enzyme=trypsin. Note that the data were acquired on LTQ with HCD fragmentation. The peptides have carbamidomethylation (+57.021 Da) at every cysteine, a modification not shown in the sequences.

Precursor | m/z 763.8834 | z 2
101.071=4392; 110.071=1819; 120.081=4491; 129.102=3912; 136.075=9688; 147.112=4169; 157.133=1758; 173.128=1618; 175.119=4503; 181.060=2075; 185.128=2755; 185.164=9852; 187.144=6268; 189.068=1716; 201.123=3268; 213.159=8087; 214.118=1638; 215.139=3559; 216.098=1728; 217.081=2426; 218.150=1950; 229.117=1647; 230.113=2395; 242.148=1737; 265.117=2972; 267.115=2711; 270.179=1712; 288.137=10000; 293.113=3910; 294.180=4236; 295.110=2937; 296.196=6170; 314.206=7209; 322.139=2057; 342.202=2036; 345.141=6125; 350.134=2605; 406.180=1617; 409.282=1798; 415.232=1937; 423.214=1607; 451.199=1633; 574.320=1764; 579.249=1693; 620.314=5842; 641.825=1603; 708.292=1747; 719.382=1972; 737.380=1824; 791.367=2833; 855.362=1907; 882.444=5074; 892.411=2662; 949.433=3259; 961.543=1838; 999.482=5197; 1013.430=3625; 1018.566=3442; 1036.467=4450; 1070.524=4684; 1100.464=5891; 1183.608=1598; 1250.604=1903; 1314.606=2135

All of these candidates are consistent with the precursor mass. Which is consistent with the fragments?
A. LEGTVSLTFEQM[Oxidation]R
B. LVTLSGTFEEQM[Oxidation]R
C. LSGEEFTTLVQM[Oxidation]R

B, i.e. LVTLSGTFEEQM[Oxidation]R. Tally of matched b and y ions: 2 for A, 8 for B and 2 for C.

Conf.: 99%
Marked peaks:
Imm-Q: 101.071
Imm-F: 120.081
y1: 175.119
a2: 185.164
b2: 213.159
b3-H2O: 296.196
b3: 314.206
b4-H2O: 409.282
y4: 579.249
y5: 708.292
y6-CH4SO: 791.367
y6: 855.362
y7-CH4SO: 892.411
y8-CH4SO: 949.433
y8: 1013.430
y9-CH4SO: 1036.467
y9: 1100.464